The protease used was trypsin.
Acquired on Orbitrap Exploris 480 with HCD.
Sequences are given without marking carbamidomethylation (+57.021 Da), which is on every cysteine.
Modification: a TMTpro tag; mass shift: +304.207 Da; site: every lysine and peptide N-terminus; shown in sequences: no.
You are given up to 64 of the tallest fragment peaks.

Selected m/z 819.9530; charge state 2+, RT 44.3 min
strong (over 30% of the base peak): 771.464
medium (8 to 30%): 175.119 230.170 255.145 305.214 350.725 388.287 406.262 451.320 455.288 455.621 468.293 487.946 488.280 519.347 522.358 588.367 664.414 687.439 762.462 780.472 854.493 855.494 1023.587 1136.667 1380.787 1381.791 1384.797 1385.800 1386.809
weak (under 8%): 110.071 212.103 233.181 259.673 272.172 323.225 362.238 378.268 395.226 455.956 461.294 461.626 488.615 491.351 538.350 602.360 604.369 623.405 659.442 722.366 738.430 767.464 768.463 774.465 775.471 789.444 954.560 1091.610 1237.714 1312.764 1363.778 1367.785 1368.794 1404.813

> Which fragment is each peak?
305.214  whole tag
378.268  a1
406.262  b1
451.320  y1
491.351  a2
519.347  b2
522.358  y2
588.367  b3-H3PO4
623.405  y3
687.439  b4-H3PO4
767.464  y5
774.465  b5-H3PO4
854.493  y6

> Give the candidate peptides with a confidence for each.
TIS(ph)VSGSTAK
Confidence: near certain

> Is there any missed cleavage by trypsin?
No site was missed.

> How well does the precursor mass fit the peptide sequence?
The error is +1.7 ppm, given a calculated m/z of 819.9516.